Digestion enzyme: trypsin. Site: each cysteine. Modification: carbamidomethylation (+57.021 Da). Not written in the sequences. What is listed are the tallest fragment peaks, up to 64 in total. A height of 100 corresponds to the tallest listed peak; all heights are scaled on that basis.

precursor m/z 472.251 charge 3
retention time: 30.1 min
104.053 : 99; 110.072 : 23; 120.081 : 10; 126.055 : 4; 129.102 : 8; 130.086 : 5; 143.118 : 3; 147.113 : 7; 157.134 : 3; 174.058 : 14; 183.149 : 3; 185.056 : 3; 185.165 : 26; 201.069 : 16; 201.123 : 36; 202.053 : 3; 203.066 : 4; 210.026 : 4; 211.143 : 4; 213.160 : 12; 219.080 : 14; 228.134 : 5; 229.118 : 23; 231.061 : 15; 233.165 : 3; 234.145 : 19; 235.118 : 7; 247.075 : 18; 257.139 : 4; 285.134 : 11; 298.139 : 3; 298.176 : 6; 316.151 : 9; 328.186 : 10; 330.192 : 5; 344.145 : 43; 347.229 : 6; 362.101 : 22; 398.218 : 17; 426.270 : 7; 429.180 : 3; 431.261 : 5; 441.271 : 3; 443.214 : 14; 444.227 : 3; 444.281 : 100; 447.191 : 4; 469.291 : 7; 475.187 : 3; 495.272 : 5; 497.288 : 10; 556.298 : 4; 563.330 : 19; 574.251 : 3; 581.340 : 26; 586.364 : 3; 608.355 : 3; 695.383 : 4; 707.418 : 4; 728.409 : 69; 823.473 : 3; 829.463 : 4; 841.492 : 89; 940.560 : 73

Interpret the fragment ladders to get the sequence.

A precursor at m/z 472.251 with charge 3+ means a neutral mass of 1413.731 Da.

y series, C-terminal residue first, counted from water plus a proton (19.018):
y1 147.113: +128.095 = K
y2 234.145: +87.032 = S
y3 347.229: +113.084 = L/I
y4 444.281: +97.052 = P
y5 581.340: +137.059 = H
y6 728.409: +147.069 = F
y7 841.492: +113.083 = L/I
y8 940.560: +99.068 = V
Final y -> MH+: 474.18 = a stretch of undetermined residues

b series, reading in from the N-terminus, initial value a proton (1.007):
b2 247.075: +246.068 = tentatively D + M, order unknown
b3 362.101: +115.026 = D
b4 475.187: +113.086 = L/I
b5 574.251: +99.064 = V

Partial sequence: (246.068 Da)DLVLFHPLSK. Leu and Ile weigh the same, so both are written L.

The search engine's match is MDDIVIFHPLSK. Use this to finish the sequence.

246.068 = MD (calculated 246.067)
The whole peptide comes to 1413.733 Da, against 1413.731 measured.

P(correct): 0.99
Fragment ions:
444.281	y4
104.053	M immonium
841.492	y7
940.560	y8
728.409	y6
344.145	internal-DDI
201.123	internal-LS
581.340	y5
185.165	internal-IV-CO
229.118	internal-DI
110.072	H immonium
362.101	b3
234.145	y2
563.330	y5-H2O
247.075	b2
398.218	internal-IFH
231.061	internal-DD
443.214	internal-DDIV
219.080	a2
213.160	internal-IV
285.134	internal-FH
497.288	internal-VIFH
328.186	internal-DIV
120.081	F immonium
129.102	y1-H2O
147.113	y1
426.270	y4-H2O
235.118	internal-HP
347.229	y3
298.176	internal-PLS
130.086	y1-NH3
495.272	internal-IFHP
447.191	a4
257.139	internal-FH-CO
203.066	internal-DD-CO
211.143	internal-PL
475.187	b4
183.149	internal-PL-CO
441.271	internal-DIVI
574.251	b5